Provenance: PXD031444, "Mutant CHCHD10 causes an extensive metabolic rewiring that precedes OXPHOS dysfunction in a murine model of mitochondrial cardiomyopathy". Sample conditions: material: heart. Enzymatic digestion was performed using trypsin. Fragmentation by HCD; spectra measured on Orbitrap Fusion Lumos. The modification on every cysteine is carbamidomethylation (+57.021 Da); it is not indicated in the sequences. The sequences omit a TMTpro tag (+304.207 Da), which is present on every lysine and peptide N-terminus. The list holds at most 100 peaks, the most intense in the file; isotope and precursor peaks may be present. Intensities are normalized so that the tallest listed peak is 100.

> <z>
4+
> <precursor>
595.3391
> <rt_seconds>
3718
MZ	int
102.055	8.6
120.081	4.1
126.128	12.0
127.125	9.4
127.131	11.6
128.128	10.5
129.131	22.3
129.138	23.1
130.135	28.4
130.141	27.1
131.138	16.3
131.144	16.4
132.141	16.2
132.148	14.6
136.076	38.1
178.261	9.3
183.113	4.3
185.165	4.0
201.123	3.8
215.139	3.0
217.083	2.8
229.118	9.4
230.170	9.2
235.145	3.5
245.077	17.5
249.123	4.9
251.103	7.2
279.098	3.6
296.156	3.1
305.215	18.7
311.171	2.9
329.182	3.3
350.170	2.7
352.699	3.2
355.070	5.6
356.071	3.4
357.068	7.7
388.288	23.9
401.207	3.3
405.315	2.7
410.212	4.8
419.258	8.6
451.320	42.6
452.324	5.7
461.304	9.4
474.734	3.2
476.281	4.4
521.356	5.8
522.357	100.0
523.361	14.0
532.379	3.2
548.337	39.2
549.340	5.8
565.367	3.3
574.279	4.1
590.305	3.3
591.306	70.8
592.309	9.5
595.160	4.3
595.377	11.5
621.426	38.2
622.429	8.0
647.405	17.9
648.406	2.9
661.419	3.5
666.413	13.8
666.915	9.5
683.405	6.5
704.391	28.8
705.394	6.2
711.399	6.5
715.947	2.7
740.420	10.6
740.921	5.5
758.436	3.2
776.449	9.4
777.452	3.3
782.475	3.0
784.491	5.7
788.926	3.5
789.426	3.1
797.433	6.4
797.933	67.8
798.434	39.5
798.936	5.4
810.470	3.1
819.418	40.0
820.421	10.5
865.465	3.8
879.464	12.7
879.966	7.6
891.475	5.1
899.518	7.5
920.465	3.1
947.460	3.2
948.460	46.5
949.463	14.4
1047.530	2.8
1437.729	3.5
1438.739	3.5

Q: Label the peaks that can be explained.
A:
522.36	y2
591.31	b3
797.93	b9(2+)
948.46	b6
451.32	y1
819.42	b5
798.43	b9(2+) isotope
548.34	internal KD
621.43	y3
136.08	imm Y
704.39	b4
130.14	reporter
130.14	reporter
129.14	reporter
129.13	reporter
305.22	tag ion
647.41	internal VKD
245.08	internal DE
131.14	reporter
131.14	reporter
132.14	reporter
132.15	reporter
949.46	b6 isotope
523.36	y2 isotope
666.41	y6(2+)
879.46	b10(2+)
126.13	reporter
127.13	reporter
740.42	b8(2+)
128.13	reporter
820.42	b5 isotope
666.92	y6(2+) isotope
592.31	b3 isotope
229.12	internal DL
776.45	internal DEVK
127.13	reporter
419.26	b1
102.06	imm E
622.43	y3 isotope
879.97	b10(2+) isotope
899.52	y5
251.10	internal DY-28
711.40	internal KDY
705.39	b4 isotope
549.34	internal KD isotope
452.32	y1 isotope
784.49	y4
740.92	b8(2+) isotope
798.94	b9(2+) 2nd isotope
476.28	b2
574.28	b3-17
201.12	internal DL-28
279.10	internal DY
661.42	internal EVK
788.93	b9-18(2+)
777.45	internal DEVK isotope
532.38	internal VK
789.43	b9-18(2+) isotope
810.47	internal VKDY
920.47	a6
648.41	internal VKD isotope
1047.53	b7
217.08	internal DE-28
715.95	y7(2+)

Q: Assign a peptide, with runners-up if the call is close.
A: NGDLDEVKDYVAK, probability 99%